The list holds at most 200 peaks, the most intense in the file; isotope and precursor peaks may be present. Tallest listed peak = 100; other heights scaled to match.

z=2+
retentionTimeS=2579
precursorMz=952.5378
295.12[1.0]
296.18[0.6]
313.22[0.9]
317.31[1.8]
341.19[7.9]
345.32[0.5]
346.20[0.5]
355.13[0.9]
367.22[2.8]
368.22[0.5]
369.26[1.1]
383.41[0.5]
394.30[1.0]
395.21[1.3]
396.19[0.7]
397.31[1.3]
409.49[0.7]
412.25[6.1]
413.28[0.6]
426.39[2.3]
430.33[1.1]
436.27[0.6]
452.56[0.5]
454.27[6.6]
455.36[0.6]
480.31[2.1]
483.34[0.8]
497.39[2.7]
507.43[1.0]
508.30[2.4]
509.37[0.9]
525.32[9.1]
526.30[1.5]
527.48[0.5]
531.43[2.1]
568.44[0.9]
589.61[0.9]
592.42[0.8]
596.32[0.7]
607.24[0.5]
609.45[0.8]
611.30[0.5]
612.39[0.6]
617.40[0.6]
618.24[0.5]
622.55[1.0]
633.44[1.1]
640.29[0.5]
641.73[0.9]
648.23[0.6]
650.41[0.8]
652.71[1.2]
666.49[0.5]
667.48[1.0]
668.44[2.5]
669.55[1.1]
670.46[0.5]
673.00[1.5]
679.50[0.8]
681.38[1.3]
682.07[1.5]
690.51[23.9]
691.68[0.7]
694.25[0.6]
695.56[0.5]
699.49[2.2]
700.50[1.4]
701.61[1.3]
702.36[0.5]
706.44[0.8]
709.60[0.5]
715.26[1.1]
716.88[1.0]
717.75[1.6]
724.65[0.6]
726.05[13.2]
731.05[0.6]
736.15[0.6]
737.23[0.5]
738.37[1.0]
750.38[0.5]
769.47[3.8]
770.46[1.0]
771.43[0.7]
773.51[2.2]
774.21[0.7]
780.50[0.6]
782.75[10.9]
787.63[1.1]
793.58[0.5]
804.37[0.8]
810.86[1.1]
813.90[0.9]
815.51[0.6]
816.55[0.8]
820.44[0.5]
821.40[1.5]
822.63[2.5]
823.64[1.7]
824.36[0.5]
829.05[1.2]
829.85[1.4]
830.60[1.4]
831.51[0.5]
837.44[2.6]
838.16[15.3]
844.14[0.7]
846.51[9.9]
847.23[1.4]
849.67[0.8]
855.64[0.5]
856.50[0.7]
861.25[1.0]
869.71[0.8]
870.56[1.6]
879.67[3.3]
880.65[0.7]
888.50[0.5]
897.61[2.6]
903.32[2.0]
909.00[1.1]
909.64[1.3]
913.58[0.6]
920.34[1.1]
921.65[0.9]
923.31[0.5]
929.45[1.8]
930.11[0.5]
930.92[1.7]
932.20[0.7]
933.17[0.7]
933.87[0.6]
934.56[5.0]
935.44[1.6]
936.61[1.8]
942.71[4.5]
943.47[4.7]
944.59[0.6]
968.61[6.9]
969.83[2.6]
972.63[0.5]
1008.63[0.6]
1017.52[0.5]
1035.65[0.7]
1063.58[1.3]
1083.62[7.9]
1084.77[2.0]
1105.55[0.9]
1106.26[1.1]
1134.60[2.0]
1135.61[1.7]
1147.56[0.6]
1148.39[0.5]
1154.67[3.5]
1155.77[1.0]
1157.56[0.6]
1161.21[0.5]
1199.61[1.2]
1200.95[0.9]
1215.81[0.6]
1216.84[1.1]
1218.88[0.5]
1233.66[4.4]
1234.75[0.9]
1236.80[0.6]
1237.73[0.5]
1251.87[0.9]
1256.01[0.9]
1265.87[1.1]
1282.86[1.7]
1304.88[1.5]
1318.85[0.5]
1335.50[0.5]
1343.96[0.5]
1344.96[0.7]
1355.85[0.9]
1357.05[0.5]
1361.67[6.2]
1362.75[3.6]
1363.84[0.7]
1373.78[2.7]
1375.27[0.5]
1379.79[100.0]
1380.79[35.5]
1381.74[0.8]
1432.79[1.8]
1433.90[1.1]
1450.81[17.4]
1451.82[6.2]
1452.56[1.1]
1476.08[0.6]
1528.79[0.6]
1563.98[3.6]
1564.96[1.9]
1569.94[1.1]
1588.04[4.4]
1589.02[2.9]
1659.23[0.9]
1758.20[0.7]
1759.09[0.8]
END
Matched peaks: 531.43 = y5; 668.44 = y6; 769.47 = y7; 897.61 = y8; 968.61 = y9; 1083.62 = y10; 1154.67 = y11; 1379.79 = y13; 690.51 = y13++; 1450.81 = y14; 726.05 = y14++; 1563.98 = y15; 782.75 = y15++; 846.51 = y16++; 903.32 = y17++; 341.19 = b3; 454.27 = b4; 525.32 = b5; 1373.78 = b13; 1588.04 = b15; 412.25 = y4-H2O; 1361.67 = y13-H2O; 773.51 = y15-H2O++; 508.30 = b5-NH3; 426.39 = a4; 497.39 = a5; 943.47 = precursor-H2O++; 413.28 = y4-H2O iso1; 455.36 = b4 iso1; 509.37 = b5-NH3 iso1; 526.30 = b5 iso1; 669.55 = y6 iso1; 770.46 = y7 iso1; 1084.77 = y10 iso1; 1155.77 = y11 iso1; 1380.79 = y13 iso1; 1451.82 = y14 iso1; 1564.96 = y15 iso1; 1589.02 = b15 iso1
Peptide: VIQIAPQADAQTHTIAVK (confidence 0.99)
Modified residues: none | Calculated mass: 1903.0527 Da | Mass error: +4.4 ppm | Bonds covered: 13 of 17 | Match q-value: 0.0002 | Source protein: Efflux transporter periplasmic adaptor subunit (BAE27_11755, A0A1E7YKT4) | Residues: 254-271 | Organism: Acidithiobacillus caldus | Order taken from the database: P6-Q7, T14-I15, A16-K18

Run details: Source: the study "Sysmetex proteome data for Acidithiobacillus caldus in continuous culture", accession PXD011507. The sample analysed here came from Acidithiobacillus caldus. Conditions of this sample: strain: DSM 8584; genome: GCF_000175575.2; setting: axenic continuous culture, 38 °C; medium: Mackintosh basal salt medium with 5 mM potassium tetrathionate, pH 2.0. enzyme=trypsin. Acquisition: CID on LTQ Orbitrap Elite. MS2 resolution: low (0.5 m/z tolerance).